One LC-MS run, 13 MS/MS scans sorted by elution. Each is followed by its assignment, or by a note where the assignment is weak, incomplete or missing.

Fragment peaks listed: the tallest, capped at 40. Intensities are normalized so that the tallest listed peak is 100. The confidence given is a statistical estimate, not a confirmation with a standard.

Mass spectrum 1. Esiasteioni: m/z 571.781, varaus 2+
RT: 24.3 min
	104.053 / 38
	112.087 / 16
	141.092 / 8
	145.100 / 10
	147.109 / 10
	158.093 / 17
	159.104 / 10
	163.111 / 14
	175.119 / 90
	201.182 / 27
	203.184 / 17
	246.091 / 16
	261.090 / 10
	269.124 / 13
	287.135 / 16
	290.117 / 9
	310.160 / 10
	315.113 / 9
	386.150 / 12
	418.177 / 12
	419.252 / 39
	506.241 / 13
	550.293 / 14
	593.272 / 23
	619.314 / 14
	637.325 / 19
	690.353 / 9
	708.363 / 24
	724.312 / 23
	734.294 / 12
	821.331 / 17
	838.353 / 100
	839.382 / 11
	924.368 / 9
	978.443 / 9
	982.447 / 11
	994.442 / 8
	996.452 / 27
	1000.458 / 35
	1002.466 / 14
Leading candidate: (itraq8)-NMSAMER
Confidence: confident
Also possible: none close
Marked peaks: 104.053 is immonium M, 112.087 is immonium R-NH3, 158.093 is y1-NH3, 175.119 is y1, 261.090 is ME internal, 287.135 is y2-NH3, 290.117 is MSA internal, 418.177 is y3-NH3, 419.252 is b1, 506.241 is y4, 550.293 is b2, 593.272 is y5, 619.314 is b3-H2O, 637.325 is b3, 690.353 is b4-H2O, 708.363 is b4, 724.312 is y6

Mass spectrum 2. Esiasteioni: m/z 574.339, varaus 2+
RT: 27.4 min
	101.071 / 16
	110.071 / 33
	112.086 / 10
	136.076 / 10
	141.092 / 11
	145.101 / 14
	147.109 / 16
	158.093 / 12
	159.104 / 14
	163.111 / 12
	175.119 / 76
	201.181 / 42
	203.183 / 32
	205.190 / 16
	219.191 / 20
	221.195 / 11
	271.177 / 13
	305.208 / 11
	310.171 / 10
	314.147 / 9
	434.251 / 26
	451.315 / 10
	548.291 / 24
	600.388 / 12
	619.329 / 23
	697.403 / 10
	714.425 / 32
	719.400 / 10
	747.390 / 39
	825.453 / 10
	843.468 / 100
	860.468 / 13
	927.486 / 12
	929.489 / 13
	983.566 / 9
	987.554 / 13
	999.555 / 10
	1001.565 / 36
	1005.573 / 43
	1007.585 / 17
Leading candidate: (itraq8)-ENAQLIR
Confidence: confident
Also possible: none close
Marked peaks: 101.071 is immonium Q, 112.086 is immonium R-NH3, 158.093 is y1-NH3, 175.119 is y1, 271.177 is y2-NH3, 305.208 is tag ion, 434.251 is b1, 548.291 is b2, 600.388 is y5, 619.329 is b3, 697.403 is y6-NH3, 714.425 is y6, 747.390 is b4, 843.468 is b5-NH3, 860.468 is b5

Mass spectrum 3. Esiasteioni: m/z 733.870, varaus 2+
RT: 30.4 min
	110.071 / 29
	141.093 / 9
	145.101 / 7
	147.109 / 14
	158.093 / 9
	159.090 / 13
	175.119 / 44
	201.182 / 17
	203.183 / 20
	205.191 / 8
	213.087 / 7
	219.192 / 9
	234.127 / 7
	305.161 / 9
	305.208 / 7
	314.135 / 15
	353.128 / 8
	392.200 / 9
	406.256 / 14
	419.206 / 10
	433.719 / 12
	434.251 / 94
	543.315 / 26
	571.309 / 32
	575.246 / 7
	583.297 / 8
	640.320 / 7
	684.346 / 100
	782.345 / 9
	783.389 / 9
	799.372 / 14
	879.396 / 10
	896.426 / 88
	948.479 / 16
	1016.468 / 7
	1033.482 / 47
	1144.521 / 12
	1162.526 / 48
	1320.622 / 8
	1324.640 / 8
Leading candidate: (itraq8)-EHPDTFNFR
Confidence: confident
Also possible: none close
Marked peaks: 110.071 is immonium H, 158.093 is y1-NH3, 175.119 is y1, 213.087 is PD internal, 305.161 is y2-NH3, 314.135 is PDT internal, 392.200 is b4^2, 406.256 is a1, 419.206 is y3-NH3, 433.719 is b5-H2O^2, 434.251 is b1, 543.315 is a2, 571.309 is b2, 575.246 is PDTFN internal, 583.297 is y4, 684.346 is y5, 782.345 is y6-NH3, 783.389 is b4, 799.372 is y6, 879.396 is y7-NH3, 896.426 is y7, 1033.482 is y8

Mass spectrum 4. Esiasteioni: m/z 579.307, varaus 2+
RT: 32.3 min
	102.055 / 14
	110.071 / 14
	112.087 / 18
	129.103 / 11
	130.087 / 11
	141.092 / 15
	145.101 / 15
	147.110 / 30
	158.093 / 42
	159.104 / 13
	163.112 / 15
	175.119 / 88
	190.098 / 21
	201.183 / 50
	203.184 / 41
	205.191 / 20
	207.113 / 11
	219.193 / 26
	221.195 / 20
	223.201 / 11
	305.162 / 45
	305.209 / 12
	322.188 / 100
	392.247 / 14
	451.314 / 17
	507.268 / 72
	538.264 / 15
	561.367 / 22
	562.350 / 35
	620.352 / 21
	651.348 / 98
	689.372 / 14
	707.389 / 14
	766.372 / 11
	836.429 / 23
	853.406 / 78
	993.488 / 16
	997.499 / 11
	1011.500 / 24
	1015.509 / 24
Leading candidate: (itraq8)-SDISEFR
Confidence: likely
Also possible: (itraq8)-SDLSEFR [unlikely]
Mass alone cannot separate the I and L versions.
Marked peaks (best match): 102.055 is immonium E, 112.087 is immonium R-NH3, 158.093 is y1-NH3, 175.119 is y1, 305.162 is y2-NH3, 322.188 is y2, 392.247 is b1, 507.268 is b2, 538.264 is y4, 620.352 is b3, 651.348 is y5, 689.372 is b4-H2O, 707.389 is b4, 766.372 is y6, 836.429 is b5

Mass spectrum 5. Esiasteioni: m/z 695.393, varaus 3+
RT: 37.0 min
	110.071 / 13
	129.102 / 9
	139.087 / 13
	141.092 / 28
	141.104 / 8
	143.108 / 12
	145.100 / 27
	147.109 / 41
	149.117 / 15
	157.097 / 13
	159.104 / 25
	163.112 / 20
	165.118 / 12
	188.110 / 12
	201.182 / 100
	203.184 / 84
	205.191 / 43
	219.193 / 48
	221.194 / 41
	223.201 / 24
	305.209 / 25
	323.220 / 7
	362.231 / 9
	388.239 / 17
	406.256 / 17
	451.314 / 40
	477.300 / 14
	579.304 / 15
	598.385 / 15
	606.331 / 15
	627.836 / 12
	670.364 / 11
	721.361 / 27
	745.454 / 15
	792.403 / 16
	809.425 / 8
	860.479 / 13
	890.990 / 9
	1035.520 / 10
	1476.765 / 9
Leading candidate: (itraq8)-TAEDAK(itraq8)DFFK(itraq8)
Confidence: confident
Also possible: none close
Marked peaks: 305.209 is tag ion, 406.256 is b1, 451.314 is y1, 477.300 is b2, 598.385 is y2, 606.331 is b3, 670.364 is b7^2, 721.361 is b4, 745.454 is y3, 792.403 is b5, 860.479 is y4

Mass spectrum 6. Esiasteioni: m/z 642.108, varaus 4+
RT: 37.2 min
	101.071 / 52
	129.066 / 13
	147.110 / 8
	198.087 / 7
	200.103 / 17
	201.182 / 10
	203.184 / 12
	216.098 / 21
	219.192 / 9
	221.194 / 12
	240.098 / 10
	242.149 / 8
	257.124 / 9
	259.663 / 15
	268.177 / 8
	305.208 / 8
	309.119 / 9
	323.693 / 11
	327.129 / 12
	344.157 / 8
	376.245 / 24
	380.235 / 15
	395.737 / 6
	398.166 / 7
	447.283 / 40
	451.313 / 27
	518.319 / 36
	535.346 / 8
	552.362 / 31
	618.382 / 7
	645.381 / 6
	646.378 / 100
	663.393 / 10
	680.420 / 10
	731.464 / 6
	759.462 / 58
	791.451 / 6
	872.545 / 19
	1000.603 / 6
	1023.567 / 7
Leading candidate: (itraq8)-AAAQLLQSQAQQSGAQQTK(itraq8)
Confidence: confident
Also possible: none close
Marked peaks: 101.071 is immonium Q, 129.066 is GA internal, 198.087 is QS-H2O internal, 200.103 is AQ internal, 216.098 is QS internal, 242.149 is QL internal, 257.124 is QQ internal, 305.208 is tag ion, 344.157 is QSQ internal, 376.245 is b1, 395.737 is y4-H2O^2, 447.283 is b2, 451.313 is y1, 518.319 is b3, 552.362 is y2, 618.382 is a4, 646.378 is b4, 663.393 is y3-NH3, 680.420 is y3, 731.464 is a5, 759.462 is b5, 791.451 is y4-NH3, 872.545 is b6, 1000.603 is b7, 1023.567 is y7

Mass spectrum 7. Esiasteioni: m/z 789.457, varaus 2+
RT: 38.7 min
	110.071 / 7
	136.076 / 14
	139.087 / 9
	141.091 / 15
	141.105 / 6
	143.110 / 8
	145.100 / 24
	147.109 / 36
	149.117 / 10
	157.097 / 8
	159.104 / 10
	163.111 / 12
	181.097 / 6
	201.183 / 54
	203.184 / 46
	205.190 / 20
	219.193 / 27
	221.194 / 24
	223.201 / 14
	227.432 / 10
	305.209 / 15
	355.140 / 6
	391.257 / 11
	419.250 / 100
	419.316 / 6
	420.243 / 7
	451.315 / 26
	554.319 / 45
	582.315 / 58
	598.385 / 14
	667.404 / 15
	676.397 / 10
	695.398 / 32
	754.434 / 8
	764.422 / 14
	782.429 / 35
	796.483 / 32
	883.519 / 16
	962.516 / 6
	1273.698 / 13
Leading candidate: (itraq8)-NYLSPTFK(itraq8)
Confidence: confident
Also possible: none close
Marked peaks: 136.076 is immonium Y, 305.209 is tag ion, 391.257 is a1, 419.250 is b1, 451.315 is y1, 554.319 is a2, 582.315 is b2, 598.385 is y2, 667.404 is a3, 695.398 is b3, 754.434 is a4, 764.422 is b4-H2O, 782.429 is b4, 796.483 is y4, 883.519 is y5, 962.516 is b6-H2O

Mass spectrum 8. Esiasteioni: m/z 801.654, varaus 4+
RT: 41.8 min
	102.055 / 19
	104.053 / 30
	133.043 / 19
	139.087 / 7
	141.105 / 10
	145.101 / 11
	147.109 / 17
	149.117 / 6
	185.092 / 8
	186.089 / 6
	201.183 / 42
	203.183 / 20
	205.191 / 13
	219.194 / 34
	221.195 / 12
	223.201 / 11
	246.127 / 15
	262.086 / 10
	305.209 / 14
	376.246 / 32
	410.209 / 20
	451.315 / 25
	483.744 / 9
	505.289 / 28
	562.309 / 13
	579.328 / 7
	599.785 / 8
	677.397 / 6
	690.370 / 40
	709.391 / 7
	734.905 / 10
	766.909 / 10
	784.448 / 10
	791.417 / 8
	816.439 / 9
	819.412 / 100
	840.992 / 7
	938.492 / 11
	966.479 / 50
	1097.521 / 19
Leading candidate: (itraq8)-AEGQEFMTTC(cam)LVDEEEM(ox)K(itraq8)K(itraq8)
Confidence: confident
Also possible: none close
Marked peaks: 102.055 is immonium E, 104.053 is immonium M, 133.043 is immonium C(cam), 186.089 is GQ internal, 262.086 is TC(cam) internal, 305.209 is tag ion, 376.246 is b1, 451.315 is y1, 505.289 is b2, 562.309 is b3, 677.397 is y6-CH4SO^2, 690.370 is b4, 709.391 is y6^2, 734.905 is y7-CH4SO^2, 766.909 is y7^2, 791.417 is a5, 816.439 is y8^2, 819.412 is b5, 966.479 is b6, 1097.521 is b7

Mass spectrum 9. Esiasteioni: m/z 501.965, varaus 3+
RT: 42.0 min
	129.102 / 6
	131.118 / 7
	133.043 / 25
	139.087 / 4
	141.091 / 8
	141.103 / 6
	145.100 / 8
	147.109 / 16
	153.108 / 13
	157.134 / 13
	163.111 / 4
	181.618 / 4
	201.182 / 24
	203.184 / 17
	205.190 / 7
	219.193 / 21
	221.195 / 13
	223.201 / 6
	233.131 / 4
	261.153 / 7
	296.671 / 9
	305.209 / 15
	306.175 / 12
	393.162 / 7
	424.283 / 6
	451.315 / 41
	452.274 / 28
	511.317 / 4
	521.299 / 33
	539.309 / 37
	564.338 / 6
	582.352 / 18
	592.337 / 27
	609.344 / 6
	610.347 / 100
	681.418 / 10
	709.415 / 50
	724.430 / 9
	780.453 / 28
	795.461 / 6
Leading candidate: (itraq8)-FSAVALC(cam)K(itraq8)
Confidence: confident
Also possible: none close
Marked peaks: 133.043 is immonium C(cam), 305.209 is tag ion, 306.175 is y2^2, 424.283 is a1, 451.315 is y1, 452.274 is b1, 511.317 is a2, 521.299 is b2-H2O, 539.309 is b2, 582.352 is a3, 592.337 is b3-H2O, 610.347 is b3, 681.418 is a4, 709.415 is b4, 724.430 is y3, 780.453 is b5, 795.461 is y4

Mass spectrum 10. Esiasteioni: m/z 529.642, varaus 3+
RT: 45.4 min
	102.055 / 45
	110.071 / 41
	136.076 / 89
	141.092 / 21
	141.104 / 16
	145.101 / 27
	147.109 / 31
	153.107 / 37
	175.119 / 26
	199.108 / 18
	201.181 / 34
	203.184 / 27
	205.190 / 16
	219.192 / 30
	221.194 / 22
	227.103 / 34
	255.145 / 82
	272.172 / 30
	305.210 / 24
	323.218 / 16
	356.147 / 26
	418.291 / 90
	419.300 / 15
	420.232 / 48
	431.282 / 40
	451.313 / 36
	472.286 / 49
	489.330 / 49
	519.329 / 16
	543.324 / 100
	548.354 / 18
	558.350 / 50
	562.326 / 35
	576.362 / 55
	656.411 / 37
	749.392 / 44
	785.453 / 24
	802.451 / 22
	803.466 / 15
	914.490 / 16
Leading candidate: (itraq8)-LASPEEIASLPR
Confidence: probable
Also possible: none close
Marked peaks: 102.055 is immonium E, 175.119 is y1, 199.108 is PE-CO internal, 227.103 is PE internal, 255.145 is y2-NH3, 272.172 is y2, 305.210 is tag ion, 356.147 is PEE internal, 418.291 is b1, 472.286 is y4, 489.330 is b2, 543.324 is y5, 558.350 is b3-H2O, 576.362 is b3, 656.411 is y6, 785.453 is y7, 802.451 is b5, 914.490 is y8

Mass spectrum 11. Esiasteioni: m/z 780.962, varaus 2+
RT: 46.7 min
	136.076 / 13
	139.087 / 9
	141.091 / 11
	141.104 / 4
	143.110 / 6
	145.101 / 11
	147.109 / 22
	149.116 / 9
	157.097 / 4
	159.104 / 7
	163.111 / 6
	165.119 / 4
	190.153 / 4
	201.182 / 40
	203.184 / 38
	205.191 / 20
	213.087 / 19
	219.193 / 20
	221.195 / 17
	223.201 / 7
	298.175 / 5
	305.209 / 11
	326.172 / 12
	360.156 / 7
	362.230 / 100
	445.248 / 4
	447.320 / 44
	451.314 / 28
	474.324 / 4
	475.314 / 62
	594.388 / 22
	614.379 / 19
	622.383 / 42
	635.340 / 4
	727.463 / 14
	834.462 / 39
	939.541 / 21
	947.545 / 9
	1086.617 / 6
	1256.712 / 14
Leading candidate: (itraq8)-GIFPDIYK(itraq8)
Confidence: confident
Also possible: none close
Marked peaks: 136.076 is immonium Y, 213.087 is PD internal, 305.209 is tag ion, 326.172 is PDI internal, 360.156 is FPD internal, 362.230 is b1, 447.320 is a2, 451.314 is y1, 475.314 is b2, 594.388 is a3, 614.379 is y2, 622.383 is b3, 727.463 is y3, 834.462 is b5, 939.541 is y5, 947.545 is b6, 1086.617 is y6

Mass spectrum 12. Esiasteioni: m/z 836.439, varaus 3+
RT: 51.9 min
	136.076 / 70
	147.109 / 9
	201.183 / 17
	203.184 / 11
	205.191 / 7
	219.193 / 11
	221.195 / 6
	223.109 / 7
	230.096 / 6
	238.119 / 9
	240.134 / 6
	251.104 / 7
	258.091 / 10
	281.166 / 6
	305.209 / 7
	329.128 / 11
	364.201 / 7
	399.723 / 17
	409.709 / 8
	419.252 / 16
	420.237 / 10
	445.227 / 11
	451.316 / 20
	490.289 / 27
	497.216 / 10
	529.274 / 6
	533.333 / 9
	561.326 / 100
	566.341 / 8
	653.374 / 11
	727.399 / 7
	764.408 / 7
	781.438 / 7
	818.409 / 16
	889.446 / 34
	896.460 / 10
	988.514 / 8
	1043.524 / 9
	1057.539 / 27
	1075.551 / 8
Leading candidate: (itraq8)-NAAPC(cam)AVSYLLFDQSDK(itraq8)
Confidence: confident
Also possible: none close
Marked peaks: 136.076 is immonium Y, 223.109 is SY-CO internal, 230.096 is PC(cam)-CO internal, 240.134 is AAP internal, 251.104 is SY internal, 258.091 is PC(cam) internal, 305.209 is tag ion, 329.128 is APC(cam) internal, 419.252 is b1, 451.316 is y1, 490.289 is b2, 533.333 is a3, 561.326 is b3, 566.341 is y2, 653.374 is y3, 764.408 is y4-NH3, 781.438 is y4, 818.409 is b5, 889.446 is b6, 896.460 is y5, 988.514 is b7, 1043.524 is y6, 1057.539 is b8-H2O, 1075.551 is b8

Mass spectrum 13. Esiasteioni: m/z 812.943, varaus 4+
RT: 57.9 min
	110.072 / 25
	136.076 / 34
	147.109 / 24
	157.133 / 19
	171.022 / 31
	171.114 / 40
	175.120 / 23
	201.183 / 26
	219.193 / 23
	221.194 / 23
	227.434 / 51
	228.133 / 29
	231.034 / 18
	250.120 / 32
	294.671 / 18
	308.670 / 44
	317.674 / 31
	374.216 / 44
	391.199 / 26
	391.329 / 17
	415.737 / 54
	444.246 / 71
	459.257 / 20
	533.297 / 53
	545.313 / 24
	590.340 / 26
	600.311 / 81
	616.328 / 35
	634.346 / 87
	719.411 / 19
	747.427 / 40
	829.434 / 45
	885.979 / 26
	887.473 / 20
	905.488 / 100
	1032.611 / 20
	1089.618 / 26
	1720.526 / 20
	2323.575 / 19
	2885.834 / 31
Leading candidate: (itraq8)-GGNTLTGLALNYIFENSFK(itraq8)PEAGAR
Confidence: probable
Also possible: none close
Marked peaks: 136.076 is immonium Y, 171.114 is GL internal, 175.120 is y1, 228.133 is LN internal, 374.216 is y4, 391.199 is LNY internal, 533.297 is b3, 590.340 is y8^2, 600.311 is y6, 616.328 is b4-H2O, 634.346 is b4, 747.427 is b5, 887.473 is b7-H2O, 905.488 is b7, 1032.611 is y7, 1089.618 is b9

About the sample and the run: In terms of species, the sample is from Capra hircus. Conditions of this sample: strain: Anhui white goat; material: ovary; itraq mix: prepubertal and pubertal ovaries. The sample was digested using trypsin. Instrument: Q Exactive HF.